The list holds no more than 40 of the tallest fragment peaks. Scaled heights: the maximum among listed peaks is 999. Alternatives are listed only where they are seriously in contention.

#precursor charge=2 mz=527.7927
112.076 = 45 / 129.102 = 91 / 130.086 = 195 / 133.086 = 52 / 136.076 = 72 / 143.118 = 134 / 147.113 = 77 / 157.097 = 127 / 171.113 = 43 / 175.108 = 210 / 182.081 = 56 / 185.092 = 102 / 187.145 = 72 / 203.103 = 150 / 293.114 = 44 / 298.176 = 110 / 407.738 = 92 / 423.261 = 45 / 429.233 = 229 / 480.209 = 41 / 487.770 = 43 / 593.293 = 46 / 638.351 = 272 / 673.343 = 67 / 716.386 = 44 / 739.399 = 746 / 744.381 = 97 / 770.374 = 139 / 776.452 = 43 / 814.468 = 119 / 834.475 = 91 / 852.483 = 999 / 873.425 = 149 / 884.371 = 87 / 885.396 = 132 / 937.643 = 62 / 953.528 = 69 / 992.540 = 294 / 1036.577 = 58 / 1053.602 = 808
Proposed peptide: TTLTSQYIK (99%)
Explained intensity: 51% | Bonds covered: 6 of 8 | Protein match: Plectin (PLEC, Q15149) | Neutral mass: 1053.571 Da | Residues the ladder does not order: S5-Q6, Y7-I8
Ions assigned:
- 129.102: y1-H2O+
- 130.086: y1-NH3+
- 136.076: imm Y
- 147.113: y1+
- 175.108: a2+
- 185.092: b2-H2O+
- 203.103: b2+
- 298.176: b3-H2O+
- 423.261: y3+
- 480.209: internal TSQY
- 638.351: y5+
- 739.399: y6+
- 834.475: y7-H2O+
- 852.483: y7+
- 953.528: y8+

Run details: Sampled organism(s): Homo sapiens. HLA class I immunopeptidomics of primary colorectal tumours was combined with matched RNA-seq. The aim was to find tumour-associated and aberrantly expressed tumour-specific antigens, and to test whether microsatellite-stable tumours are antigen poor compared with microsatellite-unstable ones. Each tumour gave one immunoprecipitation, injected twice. Sample details: material: primary tumor tissue (colon); clinical group: colorectal adenocarcinoma; extract: HLA class I peptides (W6/32 immunoprecipitation). The peptides under study were measured in the absence of a protease digestion step. Acquired on Orbitrap Ascend.